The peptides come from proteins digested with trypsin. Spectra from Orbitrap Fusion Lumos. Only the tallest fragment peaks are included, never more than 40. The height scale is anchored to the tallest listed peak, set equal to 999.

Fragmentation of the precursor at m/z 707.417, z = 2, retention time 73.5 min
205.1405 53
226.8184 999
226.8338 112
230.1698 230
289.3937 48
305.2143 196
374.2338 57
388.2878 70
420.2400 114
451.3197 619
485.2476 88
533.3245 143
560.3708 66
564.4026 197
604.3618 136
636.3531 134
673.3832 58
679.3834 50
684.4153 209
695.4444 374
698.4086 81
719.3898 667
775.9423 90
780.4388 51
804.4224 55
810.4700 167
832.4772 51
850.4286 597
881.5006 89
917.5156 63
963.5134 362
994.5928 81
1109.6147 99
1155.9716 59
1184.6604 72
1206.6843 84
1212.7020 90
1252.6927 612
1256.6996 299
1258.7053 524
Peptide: (+304.21)-S(+27.99)LADMIK(+304.21) (prob. 0.90)
Mods: a TMTpro tag on the N-terminus, formylation on S1 and a TMTpro tag on K7 | Chemical formula: C50[13C]14H110N10[15N]4O18S | Neutral mass: 1412.819 Da
Marked peaks: 719.3898 = b4 | 451.3197 = y1 | 850.4286 = b5 | 695.4444 = y3 | 963.5134 = b6 | 564.4026 = y2 | 305.2143 = cleaved tag | 810.4700 = y4 | 533.3245 = b2 | 604.3618 = b3 | 420.2400 = b1 | 881.5006 = y5 | 698.4086 = precursor-H2O²⁺ | 994.5928 = y6